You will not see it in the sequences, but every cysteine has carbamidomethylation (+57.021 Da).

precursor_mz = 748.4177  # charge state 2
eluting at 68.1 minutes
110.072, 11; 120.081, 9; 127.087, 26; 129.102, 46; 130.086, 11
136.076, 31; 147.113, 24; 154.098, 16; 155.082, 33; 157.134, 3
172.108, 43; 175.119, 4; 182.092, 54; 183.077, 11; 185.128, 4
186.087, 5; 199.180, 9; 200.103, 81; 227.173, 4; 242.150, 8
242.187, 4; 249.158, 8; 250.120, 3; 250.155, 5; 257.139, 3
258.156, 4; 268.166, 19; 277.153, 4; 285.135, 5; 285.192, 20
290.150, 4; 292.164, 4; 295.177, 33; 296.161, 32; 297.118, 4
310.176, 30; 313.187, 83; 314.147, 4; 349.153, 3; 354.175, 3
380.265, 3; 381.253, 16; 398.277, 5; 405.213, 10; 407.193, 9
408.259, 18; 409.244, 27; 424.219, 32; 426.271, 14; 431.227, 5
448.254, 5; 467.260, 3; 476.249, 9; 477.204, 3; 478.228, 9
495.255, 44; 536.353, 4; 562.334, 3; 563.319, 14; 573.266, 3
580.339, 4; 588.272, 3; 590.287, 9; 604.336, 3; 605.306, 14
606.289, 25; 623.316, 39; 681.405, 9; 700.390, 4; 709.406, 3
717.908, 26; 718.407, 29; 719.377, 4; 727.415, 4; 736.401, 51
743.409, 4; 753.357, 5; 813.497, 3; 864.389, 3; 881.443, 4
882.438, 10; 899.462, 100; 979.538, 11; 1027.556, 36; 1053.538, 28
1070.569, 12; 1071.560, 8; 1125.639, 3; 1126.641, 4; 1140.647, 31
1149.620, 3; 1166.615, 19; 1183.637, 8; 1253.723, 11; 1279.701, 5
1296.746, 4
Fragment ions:
129.102: y1-18
130.086: y1-17
136.076: immonium Y
147.113: y1
157.134: internal AI-28
172.108: a2
182.092: b2-18
183.077: b2-17
185.128: internal AI
186.087: internal AN
199.180: internal IL-28
200.103: b2
227.173: internal IL
242.150: internal IQ
249.158: internal YI-28
277.153: internal YI
285.192: a3
292.164: y2-18
295.177: b3-18
296.161: b3-17
310.176: y2
313.187: b3
314.147: internal QAN
349.153: internal ANY
398.277: a4
405.213: internal YIQ
407.193: y3-17
408.259: b4-18
409.244: b4-17
424.219: y3
426.271: b4
448.254: internal LK[Carbamyl]Y
476.249: internal YIQA
478.228: y4-17
495.255: y4
606.289: y5-17
623.316: y5
719.377: y6-17
736.401: y6
743.409: b6-17
882.438: y7-17
899.462: y7
1053.538: y8-17
1070.569: y8
1166.615: y9-17
1183.637: y9
1279.701: y10-17
Putative IDs:
- QAILK[Carbamyl]YIQANYK (prob. 0.90)
Modified residues: carbamylation on K5
Monoisotopic mass: 1494.8195 Da
Mass error: +0.9 ppm
Explained intensity: 70%
Bonds covered: 10 of 11
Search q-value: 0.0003
Residues whose order the peaks leave open: Q1-A2

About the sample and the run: Material from Dreissena polymorpha was analysed. Proteogenomic study of zebra mussel hemolymph combining RNA-seq-derived protein databases with shotgun proteomics to discover immune proteins in hemocytes and plasma. Four hemolymph-derived protein samples were analysed. Peptides were produced with trypsin as the protease. The instrument used was Q Exactive.